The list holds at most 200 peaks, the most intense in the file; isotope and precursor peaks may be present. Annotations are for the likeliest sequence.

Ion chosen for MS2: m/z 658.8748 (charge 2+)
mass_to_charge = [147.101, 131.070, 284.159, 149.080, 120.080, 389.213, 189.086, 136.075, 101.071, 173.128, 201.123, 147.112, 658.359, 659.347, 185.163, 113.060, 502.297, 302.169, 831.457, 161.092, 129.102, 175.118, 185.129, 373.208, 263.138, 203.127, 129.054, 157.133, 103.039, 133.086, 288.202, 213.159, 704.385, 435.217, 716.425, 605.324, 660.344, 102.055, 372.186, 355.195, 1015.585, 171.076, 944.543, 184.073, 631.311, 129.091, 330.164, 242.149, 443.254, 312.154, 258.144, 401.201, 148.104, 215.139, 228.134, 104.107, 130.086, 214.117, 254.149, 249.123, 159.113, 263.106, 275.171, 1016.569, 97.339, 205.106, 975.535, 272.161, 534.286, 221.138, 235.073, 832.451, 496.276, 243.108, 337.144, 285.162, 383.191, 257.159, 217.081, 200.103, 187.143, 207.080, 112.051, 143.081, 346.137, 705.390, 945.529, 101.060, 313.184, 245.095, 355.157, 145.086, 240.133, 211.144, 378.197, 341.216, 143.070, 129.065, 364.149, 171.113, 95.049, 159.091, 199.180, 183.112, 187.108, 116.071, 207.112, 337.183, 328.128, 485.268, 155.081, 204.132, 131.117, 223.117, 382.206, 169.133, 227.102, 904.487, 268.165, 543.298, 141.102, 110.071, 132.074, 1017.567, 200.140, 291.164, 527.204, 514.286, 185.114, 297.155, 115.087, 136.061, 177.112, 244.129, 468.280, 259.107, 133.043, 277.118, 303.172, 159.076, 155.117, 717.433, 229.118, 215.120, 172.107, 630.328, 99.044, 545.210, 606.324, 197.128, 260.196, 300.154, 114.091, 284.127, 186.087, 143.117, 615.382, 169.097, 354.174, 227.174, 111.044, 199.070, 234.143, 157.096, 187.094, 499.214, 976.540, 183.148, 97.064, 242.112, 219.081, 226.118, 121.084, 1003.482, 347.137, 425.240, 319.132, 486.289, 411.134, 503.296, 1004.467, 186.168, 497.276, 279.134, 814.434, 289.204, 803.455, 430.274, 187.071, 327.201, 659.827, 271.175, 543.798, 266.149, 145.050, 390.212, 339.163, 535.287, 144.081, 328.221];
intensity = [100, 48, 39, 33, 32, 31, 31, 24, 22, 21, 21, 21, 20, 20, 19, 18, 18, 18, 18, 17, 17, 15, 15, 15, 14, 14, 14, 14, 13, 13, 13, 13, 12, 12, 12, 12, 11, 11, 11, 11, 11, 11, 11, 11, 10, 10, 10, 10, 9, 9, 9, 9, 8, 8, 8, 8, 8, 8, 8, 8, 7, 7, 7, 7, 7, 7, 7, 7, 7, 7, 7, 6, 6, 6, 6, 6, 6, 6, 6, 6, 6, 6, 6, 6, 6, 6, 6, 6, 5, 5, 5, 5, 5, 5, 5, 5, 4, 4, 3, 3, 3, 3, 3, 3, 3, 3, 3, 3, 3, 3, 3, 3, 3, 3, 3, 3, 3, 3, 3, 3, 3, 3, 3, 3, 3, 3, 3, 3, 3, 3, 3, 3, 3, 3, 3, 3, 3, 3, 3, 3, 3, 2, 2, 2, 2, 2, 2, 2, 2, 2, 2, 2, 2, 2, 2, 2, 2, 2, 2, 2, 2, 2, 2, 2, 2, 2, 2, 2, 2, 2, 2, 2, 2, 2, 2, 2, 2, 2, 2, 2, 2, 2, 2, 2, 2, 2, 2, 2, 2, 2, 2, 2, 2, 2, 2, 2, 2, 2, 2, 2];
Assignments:
mz,ion
147.11,y1
275.17,y2
389.21,y3
502.30,y4
615.38,y5
716.43,y6
831.46,y7
944.54,y8
1015.59,y9
189.09,b2
302.17,b3
373.21,b4
486.29,b5
129.10,y1-H2O
130.09,y1-NH3
257.16,y2-H2O
258.14,y2-NH3
372.19,y3-NH3
485.27,y4-NH3
814.43,y7-NH3
171.08,b2-H2O
284.16,b3-H2O
355.20,b4-H2O
468.28,b5-H2O
161.09,a2
254.15,internal-SIA-H2O
272.16,internal-SIA
300.15,internal-AID
312.15,internal-IDT-H2O
328.22,internal-TII
330.16,internal-IDT
341.22,internal-IIN
401.20,internal-AIDT
101.07,Imm-Q
285.16,b3-H2O iso1
303.17,b3 iso1
503.30,y4 iso1
717.43,y6 iso1
Likeliest peptide: TSIAIDTIINQK
Assignment confidence: almost certain, 99%
Formula: C57H101N15O20
Calculated mass: 1315.7347 Da
Cleavages seen: 10 of 11
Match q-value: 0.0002
Observed mass: 1315.735 Da

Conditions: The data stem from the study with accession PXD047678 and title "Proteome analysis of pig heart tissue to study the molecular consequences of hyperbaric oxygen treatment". Species of origin: Sus scrofa domesticus. Sample conditions: material: heart tissue (left ventricle); treatment: control (normobaric ventilation); extract: Triton X-100 insoluble pellet (myofilaments). Proteins were digested with trypsin. Instrument: Q Exactive, HCD.